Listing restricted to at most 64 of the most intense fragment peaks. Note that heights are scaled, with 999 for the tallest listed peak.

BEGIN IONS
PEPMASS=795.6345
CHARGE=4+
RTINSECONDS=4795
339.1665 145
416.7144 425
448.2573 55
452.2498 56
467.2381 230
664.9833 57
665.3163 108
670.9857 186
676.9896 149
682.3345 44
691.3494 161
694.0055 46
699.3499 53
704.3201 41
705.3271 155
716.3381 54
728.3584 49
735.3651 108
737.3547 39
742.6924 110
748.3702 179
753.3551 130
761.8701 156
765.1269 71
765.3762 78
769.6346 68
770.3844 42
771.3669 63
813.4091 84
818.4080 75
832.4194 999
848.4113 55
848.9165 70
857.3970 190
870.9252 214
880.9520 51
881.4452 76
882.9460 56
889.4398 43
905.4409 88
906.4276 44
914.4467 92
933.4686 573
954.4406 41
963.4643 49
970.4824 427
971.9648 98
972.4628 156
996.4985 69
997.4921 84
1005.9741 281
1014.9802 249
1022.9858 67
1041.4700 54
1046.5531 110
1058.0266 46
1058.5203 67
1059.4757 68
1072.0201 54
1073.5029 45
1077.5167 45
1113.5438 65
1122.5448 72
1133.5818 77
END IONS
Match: KAIENGDEIPKGEPFDSNSITPGTEFM(cam)AK
Est. probability: 20%
Competing matches: KAIENGDEIPKGEPFDSNSITPGTE(cam)FMAK 15%
Measured neutral mass: 3178.509 Da
Fragment ions, taking the likeliest candidate:
b19^3	676.9896
y5	682.3345
b13^2	691.3494
b7	728.3584
y20^3	737.3547
b21^3	748.3702
b15^2	813.4091
b8	857.3970
b16^2	870.9252
b17-18^2	905.4409
b17^2	914.4467
b9	970.4824
b19-18^2	1005.9741
b19^2	1014.9802
b21-17^2	1113.5438
y10-18	1133.5818

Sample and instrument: This one is from Saccharomyces cerevisiae. For digestion, trypsin was used. Fragmentation was carried out by HCD, with Q Exactive as the instrument.